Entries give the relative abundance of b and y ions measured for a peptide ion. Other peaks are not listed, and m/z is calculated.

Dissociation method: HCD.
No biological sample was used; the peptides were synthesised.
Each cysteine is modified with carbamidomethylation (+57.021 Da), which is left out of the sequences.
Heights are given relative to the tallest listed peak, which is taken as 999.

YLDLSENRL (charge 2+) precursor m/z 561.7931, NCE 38
[132.102]=30 "y1"
[277.155]=150 "b2"
[288.203]=30 "y2"
[392.182]=190 "b3"
[402.246]=210 "y3"
[531.289]=90 "y4"
[618.321]=639 "y5"
[731.405]=509 "y6"
[846.432]=999 "y7"
[959.516]=190 "y8"

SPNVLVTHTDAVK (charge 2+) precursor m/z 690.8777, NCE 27
[147.113]=170 "y1"
[185.092]=150 "b2"
[246.181]=60 "y2"
[299.135]=250 "b3"
[317.218]=120 "y3"
[398.203]=649 "b4"
[432.245]=50 "y4"
[492.280]=40 "y9(2+)"
[511.287]=330 "b5"
[532.772]=30 "b10(2+)"
[533.293]=110 "y5"
[541.814]=80 "y10(2+)"
[568.291]=110 "b11(2+)"
[598.835]=240 "y11(2+)"
[610.356]=160 "b6"
[617.825]=40 "b12(2+)"
[647.362]=320 "y12(2+)"
[670.352]=200 "y6"
[711.404]=50 "b7"
[771.400]=589 "y7"
[848.462]=30 "b8"
[870.468]=679 "y8"
[949.510]=20 "b9"
[983.552]=999 "y9"
[1064.537]=80 "b10"
[1082.620]=170 "y10"
[1135.574]=110 "b11"
[1196.663]=160 "y11"
[1234.643]=130 "b12"

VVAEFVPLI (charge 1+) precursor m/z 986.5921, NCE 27
[199.144]=40 "b2"
[245.186]=20 "y2"
[270.181]=50 "b3"
[342.239]=380 "y3"
[399.224]=170 "b4"
[441.307]=90 "y4"
[546.292]=999 "b5"
[645.361]=290 "b6"
[742.413]=20 "b7"
[855.497]=20 "b8"

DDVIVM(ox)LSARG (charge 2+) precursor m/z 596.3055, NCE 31
[231.061]=380 "b2"
[232.140]=50 "y2"
[303.178]=90 "y3"
[325.668]=50 "y6(2+)"
[330.130]=999 "b3"
[375.202]=160 "y7(2+)"
[390.210]=250 "y4"
[431.744]=60 "y8(2+)"
[443.214]=240 "b4"
[503.294]=310 "y5"
[542.282]=60 "b5"
[650.329]=729 "y6"
[749.397]=959 "y7"
[862.482]=579 "y8"
[961.550]=40 "y9"

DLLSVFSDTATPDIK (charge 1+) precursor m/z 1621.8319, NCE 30
[147.113]=50 "y1"
[229.118]=130 "b2"
[260.197]=400 "y2"
[342.202]=170 "b3"
[429.234]=220 "b4"
[472.277]=999 "y4"
[528.303]=130 "b5"
[573.324]=450 "y5"
[644.361]=200 "y6"
[675.371]=170 "b6"
[745.409]=440 "y7"
[762.403]=60 "b7"
[860.436]=130 "y8"
[947.468]=260 "y9"
[978.478]=120 "b9"
[1049.515]=60 "b10"
[1094.536]=230 "y10"
[1150.563]=100 "b11"
[1193.605]=90 "y11"

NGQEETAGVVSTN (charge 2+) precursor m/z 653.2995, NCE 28
[133.061]=999 "y1"
[172.072]=60 "b2"
[234.108]=759 "y2"
[300.130]=250 "b3"
[321.140]=689 "y3"
[420.209]=400 "y4"
[429.173]=150 "b4"
[558.215]=120 "b5"
[576.299]=90 "y6"
[647.336]=50 "y7"
[659.263]=100 "b6"
[730.300]=130 "b7"
[748.384]=40 "y8"
[787.322]=250 "b8"
[886.390]=529 "b9"
[985.458]=260 "b10"
[1072.491]=80 "b11"

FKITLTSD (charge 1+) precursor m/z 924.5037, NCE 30
[221.077]=150 "y2"
[276.171]=999 "b2"
[322.124]=330 "y3"
[389.255]=859 "b3"
[490.302]=649 "b4"
[536.256]=190 "y5"
[603.386]=639 "b5"
[704.434]=470 "b6"
[791.466]=230 "b7"

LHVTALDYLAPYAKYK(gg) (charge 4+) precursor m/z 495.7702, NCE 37
[131.081]=10 "y1(2+)"
[251.150]=879 "b2"
[261.156]=260 "y1"
[318.197]=20 "b6(2+)"
[350.219]=629 "b3"
[393.711]=20 "y5(2+)"
[424.219]=559 "y2"
[442.237]=999 "y6(2+)"
[451.266]=210 "b4"
[457.243]=20 "b8(2+)"
[477.756]=70 "y7(2+)"
[522.303]=749 "b5"
[534.298]=20 "y8(2+)"
[552.314]=390 "y3"
[623.351]=769 "y4"
[635.388]=260 "b6"
[750.414]=629 "b7"
[786.414]=649 "y5"
[865.462]=20 "y14(2+)"
[883.467]=390 "y6"
[913.478]=190 "b8"
[954.504]=80 "y7"

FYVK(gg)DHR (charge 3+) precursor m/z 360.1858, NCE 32
[156.593]=20 "y2(2+)"
[175.119]=260 "y1"
[311.139]=50 "b2"
[312.178]=999 "y2"
[335.175]=60 "y4(2+)"
[384.709]=100 "y5(2+)"
[427.205]=230 "y3"
[466.241]=30 "y6(2+)"
[669.343]=330 "y4"
[768.411]=100 "y5"

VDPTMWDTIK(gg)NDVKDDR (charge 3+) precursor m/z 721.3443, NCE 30
[175.119]=184 "y1"
[215.103]=210 "b2"
[290.146]=395 "y2"
[316.672]=26 "y5(2+)"
[405.173]=79 "y3"
[413.203]=53 "b4"
[533.268]=131 "y4"
[544.244]=66 "b5"
[552.276]=118 "y8(2+)"
[608.818]=118 "y9(2+)"
[632.336]=158 "y5"
[659.341]=329 "y10(2+)"
[708.335]=53 "b11(2+)"
[716.855]=513 "y11(2+)"
[730.323]=39 "b6"
[747.363]=79 "y6"
[809.895]=999 "y12(2+)"
[815.383]=26 "b13(2+)"
[861.406]=210 "y7"
[875.415]=684 "y13(2+)"
[925.939]=513 "y14(2+)"
[974.465]=644 "y15(2+)"
[1031.979]=79 "y16(2+)"
[1103.544]=184 "y8"
[1216.628]=53 "y9"
[1317.676]=66 "y10"
[1432.703]=39 "y11"